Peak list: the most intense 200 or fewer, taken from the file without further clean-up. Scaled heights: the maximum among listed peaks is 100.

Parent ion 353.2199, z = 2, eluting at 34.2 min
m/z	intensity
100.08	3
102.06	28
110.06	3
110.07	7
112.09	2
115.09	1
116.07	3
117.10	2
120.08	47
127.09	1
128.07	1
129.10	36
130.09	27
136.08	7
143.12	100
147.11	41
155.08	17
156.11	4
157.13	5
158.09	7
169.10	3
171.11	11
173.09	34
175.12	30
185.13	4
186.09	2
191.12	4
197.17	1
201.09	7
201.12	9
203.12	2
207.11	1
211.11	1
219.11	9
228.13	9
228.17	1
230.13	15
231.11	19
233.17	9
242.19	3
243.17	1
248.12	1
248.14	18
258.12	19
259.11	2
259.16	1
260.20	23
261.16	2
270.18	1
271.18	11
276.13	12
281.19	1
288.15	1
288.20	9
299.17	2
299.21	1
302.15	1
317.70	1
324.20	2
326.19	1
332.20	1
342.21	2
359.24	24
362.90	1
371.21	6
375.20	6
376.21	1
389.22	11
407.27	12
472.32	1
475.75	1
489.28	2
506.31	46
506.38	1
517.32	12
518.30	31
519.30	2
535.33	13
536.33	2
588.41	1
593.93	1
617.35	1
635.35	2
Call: VAAGFIK (fairly high)
Mods: none | Elemental formula: C34H56N8O8 | Calculated mass: 704.4221 Da | Precursor error: +4.4 ppm | Share of listed intensity explained: 48% | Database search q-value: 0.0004 | Source protein: UDP-N-acetylglucosamine--N-acetylmuramyl-(pentapeptide) pyrophosphoryl-undecaprenol N-acetylglucosamine transferase (murG, A0A0B7GZQ4) | Protein positions: 77-83 | Order not shown by the fragments: V1-A2, A3-G4
Peaks accounted for:
| m/z | ion |
|---|---|
| 120.08 | imm F |
| 129.10 | y1-H2O |
| 130.09 | y1-NH3 |
| 143.12 | a2 |
| 147.11 | y1 |
| 171.11 | b2 |
| 242.19 | y2-H2O |
| 243.17 | y2-NH3 |
| 260.20 | y2 |
| 271.18 | a4 |
| 276.13 | AGF internal |
| 299.17 | b4 |
| 389.22 | AGFI internal |
| 407.27 | y3 |
| 518.30 | y5-NH3 |
| 519.30 | y5-NH3 isotope |
| 535.33 | y5 |
| 536.33 | y5 isotope |

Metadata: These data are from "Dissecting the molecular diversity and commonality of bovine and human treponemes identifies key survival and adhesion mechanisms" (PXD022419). Proteolysis: trypsin. Tandem mass spectra were obtained on Q Exactive.